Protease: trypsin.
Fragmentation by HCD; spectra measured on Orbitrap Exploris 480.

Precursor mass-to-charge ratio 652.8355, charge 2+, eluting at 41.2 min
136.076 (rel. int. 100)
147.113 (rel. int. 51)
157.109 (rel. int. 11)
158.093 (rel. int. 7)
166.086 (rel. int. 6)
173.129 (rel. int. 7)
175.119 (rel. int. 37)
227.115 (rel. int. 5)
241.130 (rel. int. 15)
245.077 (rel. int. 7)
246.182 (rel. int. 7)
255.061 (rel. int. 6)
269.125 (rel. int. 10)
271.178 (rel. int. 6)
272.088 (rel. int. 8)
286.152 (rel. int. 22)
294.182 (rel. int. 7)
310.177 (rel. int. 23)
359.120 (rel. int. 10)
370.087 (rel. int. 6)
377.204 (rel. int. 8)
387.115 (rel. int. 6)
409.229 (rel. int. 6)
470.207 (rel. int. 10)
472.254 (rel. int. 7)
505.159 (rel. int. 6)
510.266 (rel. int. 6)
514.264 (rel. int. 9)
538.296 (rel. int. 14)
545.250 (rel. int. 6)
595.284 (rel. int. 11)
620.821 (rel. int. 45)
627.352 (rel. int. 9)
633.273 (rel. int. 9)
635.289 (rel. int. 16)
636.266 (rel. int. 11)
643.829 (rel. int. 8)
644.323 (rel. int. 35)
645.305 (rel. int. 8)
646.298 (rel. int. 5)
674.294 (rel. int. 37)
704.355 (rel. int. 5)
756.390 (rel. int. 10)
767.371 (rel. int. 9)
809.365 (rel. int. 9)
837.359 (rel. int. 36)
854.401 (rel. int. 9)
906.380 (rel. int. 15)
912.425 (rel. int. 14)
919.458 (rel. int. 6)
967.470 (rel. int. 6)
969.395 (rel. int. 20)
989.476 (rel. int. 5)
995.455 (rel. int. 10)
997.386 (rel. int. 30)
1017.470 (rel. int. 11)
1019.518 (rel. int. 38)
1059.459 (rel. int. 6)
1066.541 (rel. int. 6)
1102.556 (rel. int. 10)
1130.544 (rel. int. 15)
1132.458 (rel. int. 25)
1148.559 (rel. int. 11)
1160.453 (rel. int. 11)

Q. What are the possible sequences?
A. REPGPTESYLR [secure]

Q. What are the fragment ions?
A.
mz,ion
175.119,y1
538.296,y4
1019.518,y9
510.266,y9(2+)
1148.559,y10
286.152,b2
767.371,b7
854.401,b8
1017.470,b9
1130.544,b10
157.109,y1-H2O
158.093,y1-NH3
271.178,y2-NH3
269.125,b2-NH3
989.476,a9
1102.556,a10
643.829,parent-H2O(2+)
644.323,parent-NH3(2+)
136.076,immonium Y

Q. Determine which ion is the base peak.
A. m/z 136.076 is immonium Y: the immonium ion of tyrosine.

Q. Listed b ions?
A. b2, b7, b8, b9 and b10.

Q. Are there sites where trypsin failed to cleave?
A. Missed sites: 1, after R1.